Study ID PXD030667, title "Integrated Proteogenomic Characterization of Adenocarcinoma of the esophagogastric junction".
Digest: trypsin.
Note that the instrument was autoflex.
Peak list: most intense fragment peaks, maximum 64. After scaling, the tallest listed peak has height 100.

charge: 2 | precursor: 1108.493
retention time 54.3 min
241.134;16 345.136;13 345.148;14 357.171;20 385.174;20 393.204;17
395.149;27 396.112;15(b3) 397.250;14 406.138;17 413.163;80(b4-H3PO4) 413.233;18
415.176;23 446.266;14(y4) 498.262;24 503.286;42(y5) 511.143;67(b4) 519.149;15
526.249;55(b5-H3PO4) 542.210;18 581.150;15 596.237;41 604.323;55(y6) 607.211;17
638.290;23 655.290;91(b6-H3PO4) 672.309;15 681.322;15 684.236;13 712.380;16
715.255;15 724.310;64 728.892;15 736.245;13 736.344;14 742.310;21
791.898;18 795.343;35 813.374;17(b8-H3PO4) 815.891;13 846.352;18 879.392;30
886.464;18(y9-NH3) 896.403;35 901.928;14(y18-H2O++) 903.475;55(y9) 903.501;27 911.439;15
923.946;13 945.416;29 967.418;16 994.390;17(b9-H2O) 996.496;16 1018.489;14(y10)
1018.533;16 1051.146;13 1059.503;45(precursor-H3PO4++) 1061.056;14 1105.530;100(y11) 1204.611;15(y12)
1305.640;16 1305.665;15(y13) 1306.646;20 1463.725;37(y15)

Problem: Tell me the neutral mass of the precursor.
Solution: With 1.00728 as the proton mass, (m/z − 1.00728) × 2 = 2214.971 Da.

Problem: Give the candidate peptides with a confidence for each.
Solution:
1. S[Phospho]LDDLESATVSDGELTGADLK (99%)

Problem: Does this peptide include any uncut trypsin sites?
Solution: There are none.

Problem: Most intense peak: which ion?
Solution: You are looking at y11 at m/z 1105.530, which corresponds to the last 11 residues (SDGELTGADLK), charge 1+.

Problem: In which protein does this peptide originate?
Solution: Regulator of G-protein signaling 12 (RGS12, O14924), residues 661 to 681.